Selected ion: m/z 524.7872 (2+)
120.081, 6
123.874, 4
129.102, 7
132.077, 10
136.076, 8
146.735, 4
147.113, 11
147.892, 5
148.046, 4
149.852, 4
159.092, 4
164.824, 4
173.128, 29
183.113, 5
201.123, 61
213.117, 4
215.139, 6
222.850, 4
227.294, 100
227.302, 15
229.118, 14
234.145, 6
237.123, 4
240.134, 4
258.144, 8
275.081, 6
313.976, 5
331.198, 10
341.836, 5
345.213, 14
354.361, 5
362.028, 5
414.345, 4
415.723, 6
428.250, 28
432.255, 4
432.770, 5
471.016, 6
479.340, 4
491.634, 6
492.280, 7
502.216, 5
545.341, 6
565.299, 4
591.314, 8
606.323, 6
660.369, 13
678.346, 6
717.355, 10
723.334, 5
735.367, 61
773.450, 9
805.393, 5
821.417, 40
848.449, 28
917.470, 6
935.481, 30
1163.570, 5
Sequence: ISIGSYPPSK (99%)
Molecular formula: C48H77N11O15; Theoretical neutral mass: 1047.5601 Da; Precursor mass error: -0.2 ppm; From protein: Prolyl endopeptidase FAP (FAP, Q12884); Protein's organism: Homo sapiens; Measured neutral mass: 1047.560 Da; Order not shown by the fragments: none
Peak identities: 129.102 = y1-H2O, 136.076 = imm. Y, 147.113 = y1, 173.128 = a2, 183.113 = b2-H2O, 201.123 = b2, 234.145 = y2, 240.134 = internal SIG-H2O, 258.144 = internal SIG, 331.198 = y3, 415.723 = y8-H2O++, 428.250 = y4, 591.314 = y5, 678.346 = y6, 717.355 = y7-H2O, 735.367 = y7, 848.449 = y8, 917.470 = y9-H2O, 935.481 = y9
Another precursor seems to contribute: DLSQNFPTK/2 at m/z 525.27, with 229.118 = b2, 345.213 = y3, 492.280 = y4, 606.323 = y5, 821.417 = y7

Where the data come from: The analysed material came from Homo sapiens. Enzymatic digestion was performed using trypsin. Instrument used: Orbitrap Exploris 480. Fragmentation used: HCD.